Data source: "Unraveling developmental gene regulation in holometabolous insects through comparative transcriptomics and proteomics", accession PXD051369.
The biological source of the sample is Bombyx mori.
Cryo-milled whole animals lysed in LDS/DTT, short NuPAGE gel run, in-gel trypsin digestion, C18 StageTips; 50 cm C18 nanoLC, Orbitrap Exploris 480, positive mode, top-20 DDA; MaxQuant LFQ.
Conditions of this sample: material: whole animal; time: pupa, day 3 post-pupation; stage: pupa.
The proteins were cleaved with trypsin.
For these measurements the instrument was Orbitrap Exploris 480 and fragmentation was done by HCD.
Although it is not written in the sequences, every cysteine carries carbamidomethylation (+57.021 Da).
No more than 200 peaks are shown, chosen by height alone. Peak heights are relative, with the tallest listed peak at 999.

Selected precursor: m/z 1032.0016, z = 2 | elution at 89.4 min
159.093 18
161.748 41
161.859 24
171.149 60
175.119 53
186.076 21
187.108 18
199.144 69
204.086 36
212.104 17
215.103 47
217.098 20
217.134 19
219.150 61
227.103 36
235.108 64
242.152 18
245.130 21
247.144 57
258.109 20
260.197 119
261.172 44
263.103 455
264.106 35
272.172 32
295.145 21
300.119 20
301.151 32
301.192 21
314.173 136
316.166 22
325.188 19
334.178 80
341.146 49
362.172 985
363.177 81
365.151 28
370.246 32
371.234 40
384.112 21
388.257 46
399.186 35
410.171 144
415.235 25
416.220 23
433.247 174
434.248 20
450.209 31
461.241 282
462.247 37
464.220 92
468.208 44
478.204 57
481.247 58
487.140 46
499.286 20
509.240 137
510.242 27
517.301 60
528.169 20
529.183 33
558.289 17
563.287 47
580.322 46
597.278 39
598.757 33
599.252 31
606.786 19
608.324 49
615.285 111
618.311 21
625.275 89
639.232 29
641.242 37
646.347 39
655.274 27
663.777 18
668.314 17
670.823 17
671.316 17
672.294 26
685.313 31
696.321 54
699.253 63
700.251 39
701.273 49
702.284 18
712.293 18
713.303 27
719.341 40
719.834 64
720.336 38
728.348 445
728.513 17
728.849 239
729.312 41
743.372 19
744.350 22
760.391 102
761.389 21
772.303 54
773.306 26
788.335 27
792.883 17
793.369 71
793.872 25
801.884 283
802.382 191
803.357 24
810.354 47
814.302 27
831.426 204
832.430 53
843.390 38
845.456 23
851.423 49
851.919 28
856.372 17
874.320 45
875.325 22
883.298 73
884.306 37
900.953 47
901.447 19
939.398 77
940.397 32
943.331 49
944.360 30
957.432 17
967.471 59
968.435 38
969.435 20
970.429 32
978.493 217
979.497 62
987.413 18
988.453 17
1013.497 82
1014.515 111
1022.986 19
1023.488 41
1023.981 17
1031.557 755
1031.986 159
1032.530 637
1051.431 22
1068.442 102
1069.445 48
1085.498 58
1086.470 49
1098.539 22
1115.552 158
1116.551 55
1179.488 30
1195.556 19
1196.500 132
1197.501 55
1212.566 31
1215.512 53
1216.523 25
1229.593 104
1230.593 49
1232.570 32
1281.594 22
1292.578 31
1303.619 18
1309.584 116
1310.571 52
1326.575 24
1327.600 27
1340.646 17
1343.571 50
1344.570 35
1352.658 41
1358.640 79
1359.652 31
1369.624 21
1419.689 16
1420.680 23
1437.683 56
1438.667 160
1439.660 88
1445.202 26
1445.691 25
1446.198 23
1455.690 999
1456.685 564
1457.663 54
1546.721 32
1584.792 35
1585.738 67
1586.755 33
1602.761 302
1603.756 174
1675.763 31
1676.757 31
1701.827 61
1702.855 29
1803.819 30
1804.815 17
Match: FDVVFPENHFANEEQLK
Estimated probability: 99%
Modified residues: none
Molecular formula: C95H135N23O29
Calculated mass: 2061.9796 Da
Precursor mass error: +4.4 ppm
Matched intensity: 60%
Cleavages seen: 14 of 16
Protein: DnaJ-1 (C7AQY9)
Measured neutral mass: 2061.989 Da
Peak annotations: 171.149 internal VV-CO, 187.108 internal DV-CO, 199.144 internal VV, 215.103 internal DV, 217.134 internal FP-CO, 219.150 internal VF-CO, 227.103 internal PE, 235.108 a2, 242.152 internal QL, 245.130 internal FP, 247.144 internal VF, 258.109 internal EQ, 260.197 y2, 263.103 b2, 264.106 b2 M+1, 314.173 internal DVV, 334.178 a3, 341.146 internal PEN, 362.172 b3, 363.177 b3 M+1, 370.246 y3-H2O, 371.234 y3-NH3, 388.257 y3, 433.247 a4, 434.248 a4 M+1, 461.241 b4, 462.247 b4 M+1, 478.204 internal PENH, 499.286 y4-H2O, 517.301 y4, 606.786 y10-NH3++, 625.275 internal PENHF, 646.347 y5, 670.823 y11-H2O++, 671.316 y11-NH3++, 719.341 y12-H2O++, 719.834 y12-NH3++, 720.336 y12-NH3++ M+1, 728.348 y12++, 728.849 y12++ M+1, 760.391 y6, 761.389 y6 M+1, 792.883 y13-H2O++, 793.369 y13-NH3++, 793.872 y13-NH3++ M+1, 801.884 y13++, 802.382 y13++ M+1, 831.426 y7, 832.430 y7 M+1, 851.423 y14++, 851.919 y14++ M+1, 900.953 y15++, 901.447 y15++ M+1, 978.493 y8, 979.497 y8 M+1, 1022.986 precursor-H2O++, 1023.488 precursor-NH3++, 1085.498 b9, 1098.539 y9-NH3, 1115.552 y9, 1116.551 y9 M+1, 1212.566 y10-NH3, 1229.593 y10, 1230.593 y10 M+1, 1232.570 b10, 1303.619 b11, 1358.640 y11, 1359.652 y11 M+1, 1437.683 y12-H2O, 1438.667 y12-NH3, 1439.660 y12-NH3 M+1, 1455.690 y12, 1456.685 y12 M+1, 1585.738 y13-NH3, 1586.755 y13-NH3 M+1, 1602.761 y13, 1603.756 y13 M+1, 1675.763 b14, 1676.757 b14 M+1, 1701.827 y14, 1803.819 b15, 1804.815 b15 M+1